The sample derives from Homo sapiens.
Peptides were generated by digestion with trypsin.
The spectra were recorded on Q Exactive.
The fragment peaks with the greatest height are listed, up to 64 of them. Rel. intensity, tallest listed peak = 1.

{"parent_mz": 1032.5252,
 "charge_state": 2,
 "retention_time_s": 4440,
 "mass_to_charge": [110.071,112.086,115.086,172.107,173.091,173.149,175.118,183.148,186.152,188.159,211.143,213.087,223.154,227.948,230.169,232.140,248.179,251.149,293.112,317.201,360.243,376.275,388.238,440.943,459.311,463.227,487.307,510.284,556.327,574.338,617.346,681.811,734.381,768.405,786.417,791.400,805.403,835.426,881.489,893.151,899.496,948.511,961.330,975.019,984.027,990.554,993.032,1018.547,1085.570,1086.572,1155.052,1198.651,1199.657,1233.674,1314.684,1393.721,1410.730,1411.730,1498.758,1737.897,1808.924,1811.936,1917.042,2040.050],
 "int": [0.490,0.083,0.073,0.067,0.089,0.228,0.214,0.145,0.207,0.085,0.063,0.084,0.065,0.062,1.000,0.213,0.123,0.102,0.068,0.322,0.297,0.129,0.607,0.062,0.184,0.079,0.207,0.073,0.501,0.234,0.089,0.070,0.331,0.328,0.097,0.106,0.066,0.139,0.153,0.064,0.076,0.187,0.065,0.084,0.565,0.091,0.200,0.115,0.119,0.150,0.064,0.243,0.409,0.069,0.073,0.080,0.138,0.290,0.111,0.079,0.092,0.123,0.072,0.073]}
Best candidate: [TMT6plex]-SAVS[Phospho]PDLHITPIYEGR (near certain, 99%)
Calculated monoisotopic mass: 2063.0292 Da | Precursor mass error: +3.2 ppm | Matched intensity: 59% | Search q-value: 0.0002 | Protein: Plakophilin-4 (PKP4, Q99569) | Protein positions: 403-418 | Protein's organism: Homo sapiens | Measured neutral mass: 2063.036 Da
Matched peaks:
230.169,cleaved tag
388.238,b2
556.327,b4-H3PO4
110.071,imm. H
734.381,y6
768.405,b6-H3PO4
317.201,b1
360.243,a2
1198.651,y10
175.118,y1
232.140,y2
487.307,b3
948.511,y8
459.311,a3
881.489,b7-H3PO4
1086.572,y9 13C
183.148,internal-PI-CO
835.426,y7
1410.730,y12
1085.570,y9
1018.547,b8-H3PO4
251.149,internal-LH
213.087,internal-PD
112.086,imm. R-NH3
463.227,internal-PDLH
293.112,internal-YE
223.154,internal-LH-CO
211.143,internal-PI